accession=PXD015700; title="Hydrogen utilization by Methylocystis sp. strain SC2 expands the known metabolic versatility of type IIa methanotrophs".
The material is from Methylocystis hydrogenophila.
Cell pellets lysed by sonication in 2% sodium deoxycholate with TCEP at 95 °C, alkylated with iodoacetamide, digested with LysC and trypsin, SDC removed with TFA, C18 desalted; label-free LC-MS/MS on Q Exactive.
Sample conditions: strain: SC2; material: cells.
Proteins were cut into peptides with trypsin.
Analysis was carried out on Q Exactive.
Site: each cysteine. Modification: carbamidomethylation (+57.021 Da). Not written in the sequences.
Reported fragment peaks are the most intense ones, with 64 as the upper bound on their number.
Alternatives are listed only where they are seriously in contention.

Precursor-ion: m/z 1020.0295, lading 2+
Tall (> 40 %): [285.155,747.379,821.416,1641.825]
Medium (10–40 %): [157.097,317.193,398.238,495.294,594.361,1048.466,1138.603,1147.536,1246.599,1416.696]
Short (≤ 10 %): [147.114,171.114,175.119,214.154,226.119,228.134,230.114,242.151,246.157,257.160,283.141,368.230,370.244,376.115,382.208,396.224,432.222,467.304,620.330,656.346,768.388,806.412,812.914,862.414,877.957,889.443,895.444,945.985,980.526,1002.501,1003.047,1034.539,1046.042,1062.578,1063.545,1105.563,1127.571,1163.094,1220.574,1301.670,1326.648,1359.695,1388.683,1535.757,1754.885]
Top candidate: GVQIPQGLVVGEDPAFDAAR
Confidence in the match: secure, 99%
Other candidates: n/a
Molecular formula: C90H143N25O29 | Calculated monoisotopic mass: 2038.0484 Da | Error: -1.9 ppm | Explained intensity: 80% | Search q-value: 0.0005 | Observed mass: 2038.044 Da | Order taken from the database: G1-V2, G11-E12, P14-F16
Identified fragments:
157.097	b2
171.114	internal-GL
175.119	y1
214.154	internal-QI-28
226.119	internal-PQ
228.134	internal-VQ
242.151	internal-QI
246.157	y2
257.160	a3
283.141	internal-PQG
285.155	b3
317.193	y3
370.244	a4
396.224	internal-IPQG
398.238	b4
432.222	y4
495.294	b5
594.361	internal-PQGLVV
747.379	y7
812.914	y16-17(2+)
821.416	y16(2+)
862.414	y8
877.957	y17(2+)
1048.466	y10
1147.536	y11
1246.599	y12
1359.695	y13
1416.696	y14
1641.825	y16
1754.885	y17